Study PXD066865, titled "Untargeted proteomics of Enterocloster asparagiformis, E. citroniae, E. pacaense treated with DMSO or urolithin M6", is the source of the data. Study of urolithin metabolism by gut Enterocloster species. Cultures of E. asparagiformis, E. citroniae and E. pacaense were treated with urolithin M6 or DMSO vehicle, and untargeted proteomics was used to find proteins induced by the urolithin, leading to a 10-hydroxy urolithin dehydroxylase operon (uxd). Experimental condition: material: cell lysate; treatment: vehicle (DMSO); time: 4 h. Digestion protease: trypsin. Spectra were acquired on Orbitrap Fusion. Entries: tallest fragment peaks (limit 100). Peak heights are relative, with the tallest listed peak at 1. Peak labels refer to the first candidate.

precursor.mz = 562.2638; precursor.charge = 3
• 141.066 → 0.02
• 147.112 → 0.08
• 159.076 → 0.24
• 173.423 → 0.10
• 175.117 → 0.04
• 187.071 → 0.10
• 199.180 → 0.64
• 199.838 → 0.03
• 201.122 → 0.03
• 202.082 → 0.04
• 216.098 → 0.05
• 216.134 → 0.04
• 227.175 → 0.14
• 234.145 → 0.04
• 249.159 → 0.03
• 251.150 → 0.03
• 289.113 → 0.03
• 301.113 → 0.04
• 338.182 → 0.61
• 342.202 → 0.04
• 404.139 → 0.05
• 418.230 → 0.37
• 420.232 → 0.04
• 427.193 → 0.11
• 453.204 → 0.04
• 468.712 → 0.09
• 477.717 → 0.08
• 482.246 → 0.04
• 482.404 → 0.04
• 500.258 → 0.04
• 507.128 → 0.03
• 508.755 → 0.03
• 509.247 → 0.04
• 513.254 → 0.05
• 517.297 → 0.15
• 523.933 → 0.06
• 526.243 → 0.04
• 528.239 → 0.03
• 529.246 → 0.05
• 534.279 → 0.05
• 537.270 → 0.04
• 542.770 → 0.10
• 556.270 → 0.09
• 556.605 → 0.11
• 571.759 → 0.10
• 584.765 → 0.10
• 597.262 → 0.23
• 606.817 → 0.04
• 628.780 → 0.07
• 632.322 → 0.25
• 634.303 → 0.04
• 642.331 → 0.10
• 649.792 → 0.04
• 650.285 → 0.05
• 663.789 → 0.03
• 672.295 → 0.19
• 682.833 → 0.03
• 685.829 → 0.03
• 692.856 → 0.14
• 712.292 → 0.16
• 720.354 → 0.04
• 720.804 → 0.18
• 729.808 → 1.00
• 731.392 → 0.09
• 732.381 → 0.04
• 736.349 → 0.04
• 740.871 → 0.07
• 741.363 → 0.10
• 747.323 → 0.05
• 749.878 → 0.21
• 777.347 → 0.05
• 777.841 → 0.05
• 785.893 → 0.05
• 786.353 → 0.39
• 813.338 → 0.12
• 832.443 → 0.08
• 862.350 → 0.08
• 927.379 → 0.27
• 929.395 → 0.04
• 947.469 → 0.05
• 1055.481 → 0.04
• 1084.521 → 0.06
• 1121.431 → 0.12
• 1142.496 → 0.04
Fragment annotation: 729.808 -> y13++ | 199.180 -> a2 | 338.182 -> y2 | 786.353 -> y14++ | 927.379 -> y8 | 597.262 -> y5 | 672.295 -> y12++ | 720.804 -> y13-H2O++ | 712.292 -> y6 | 227.175 -> b2 | 813.338 -> y7 | 556.605 -> parent-H2O+++ isotope | 571.759 -> y10++ | 556.270 -> parent-H2O+++ | 628.780 -> y11++ | 747.323 -> b14-NH3++ | 404.139 -> internal N[+0.9840]SNS | 777.841 -> y14-NH3++ | 777.347 -> y14-H2O++ | 216.098 -> internal NT | 1142.496 -> y10 | 1055.481 -> y9 | 342.202 -> b3 | 453.204 -> y3 | 216.134 -> internal SK | 202.082 -> internal SN | 526.243 -> b5-NH3 | 175.117 -> y1 | 289.113 -> internal SNS | 663.789 -> y12-NH3++ | 528.239 -> y9++
Peptide candidates:
  IIN[+0.9840]SNSKNTDGSDYR (confidence 0.99)
Elemental formula: C68H109N21O29
Calculated mass: 1683.7700 Da
Intensity explained: 55%
Taxon: Enterocloster citroniae
Measured neutral mass: 1683.770 Da
Residues the ladder does not order: G11-S12